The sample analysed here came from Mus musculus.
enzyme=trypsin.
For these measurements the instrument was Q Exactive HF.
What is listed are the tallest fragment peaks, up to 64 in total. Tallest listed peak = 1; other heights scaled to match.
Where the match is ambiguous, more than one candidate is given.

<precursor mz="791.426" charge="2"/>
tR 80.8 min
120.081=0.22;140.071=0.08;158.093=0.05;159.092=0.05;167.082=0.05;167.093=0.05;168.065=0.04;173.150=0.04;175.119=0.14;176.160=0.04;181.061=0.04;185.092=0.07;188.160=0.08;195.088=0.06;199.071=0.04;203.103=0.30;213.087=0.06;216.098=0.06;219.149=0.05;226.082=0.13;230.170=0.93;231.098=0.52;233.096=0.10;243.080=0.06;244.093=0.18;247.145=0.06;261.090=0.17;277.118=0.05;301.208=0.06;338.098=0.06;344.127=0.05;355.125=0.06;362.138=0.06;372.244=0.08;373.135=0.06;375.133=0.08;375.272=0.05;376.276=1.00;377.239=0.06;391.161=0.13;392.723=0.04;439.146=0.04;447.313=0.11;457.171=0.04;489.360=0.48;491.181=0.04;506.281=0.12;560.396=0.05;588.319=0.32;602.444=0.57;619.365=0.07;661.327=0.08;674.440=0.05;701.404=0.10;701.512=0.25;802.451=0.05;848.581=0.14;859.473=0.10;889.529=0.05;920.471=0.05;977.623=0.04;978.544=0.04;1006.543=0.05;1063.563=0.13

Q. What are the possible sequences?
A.
1. TEMENEFVLIK(tmt) [99%]

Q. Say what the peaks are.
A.
y1+ 376.28
tag ion 230.17
y3+ 602.44
b2+ 231.10
y2+ 489.36
a2+ 203.10
y4+ 701.51
imm. F 120.08
EN internal 244.09
EM internal 261.09
y5+ 848.58
NEF internal 391.16
EN-H2O internal 226.08
EM-CO internal 233.10
MEN internal 375.13
b2-H2O+ 213.09
EM-H2O internal 243.08
EN-CO internal 216.10
ENE-H2O internal 355.13
FV internal 247.15
b3+ 362.14
ENE internal 373.14
FV-CO internal 219.15
EF internal 277.12
b3-H2O+ 344.13
y6+ 977.62
b4+ 491.18

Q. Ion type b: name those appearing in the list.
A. b2, b3 and b4.